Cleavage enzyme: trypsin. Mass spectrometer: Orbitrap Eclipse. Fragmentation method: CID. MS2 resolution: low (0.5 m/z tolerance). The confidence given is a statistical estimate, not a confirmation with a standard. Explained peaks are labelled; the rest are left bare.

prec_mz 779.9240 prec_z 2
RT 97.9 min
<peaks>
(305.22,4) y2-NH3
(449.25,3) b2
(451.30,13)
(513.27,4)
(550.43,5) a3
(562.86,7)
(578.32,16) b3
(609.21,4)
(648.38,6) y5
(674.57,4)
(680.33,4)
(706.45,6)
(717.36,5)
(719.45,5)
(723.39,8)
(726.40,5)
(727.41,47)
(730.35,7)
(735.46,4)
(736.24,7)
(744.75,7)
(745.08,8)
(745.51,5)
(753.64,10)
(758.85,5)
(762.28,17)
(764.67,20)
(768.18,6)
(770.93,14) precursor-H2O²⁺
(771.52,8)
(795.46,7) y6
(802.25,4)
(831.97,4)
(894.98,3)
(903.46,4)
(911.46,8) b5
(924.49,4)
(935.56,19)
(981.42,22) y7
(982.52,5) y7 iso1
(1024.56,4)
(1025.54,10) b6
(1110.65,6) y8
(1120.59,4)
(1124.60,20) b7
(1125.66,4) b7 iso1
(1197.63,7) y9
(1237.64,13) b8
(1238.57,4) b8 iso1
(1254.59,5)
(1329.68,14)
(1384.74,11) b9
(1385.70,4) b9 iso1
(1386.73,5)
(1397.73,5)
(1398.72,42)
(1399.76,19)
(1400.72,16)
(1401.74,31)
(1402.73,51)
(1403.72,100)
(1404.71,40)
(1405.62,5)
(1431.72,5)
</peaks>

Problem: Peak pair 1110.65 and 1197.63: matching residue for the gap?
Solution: Difference 86.98, in line with serine (S) (residue mass 87.03).

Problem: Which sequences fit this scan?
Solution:
1) (+304.21)-GSEWFNVIFR (confidence 0.99)

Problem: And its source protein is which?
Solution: Uncharacterized protein (KY5_4213, A0A291QBZ8), residues 381 to 390.

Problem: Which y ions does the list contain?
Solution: y5, y6, y7, y8 and y9.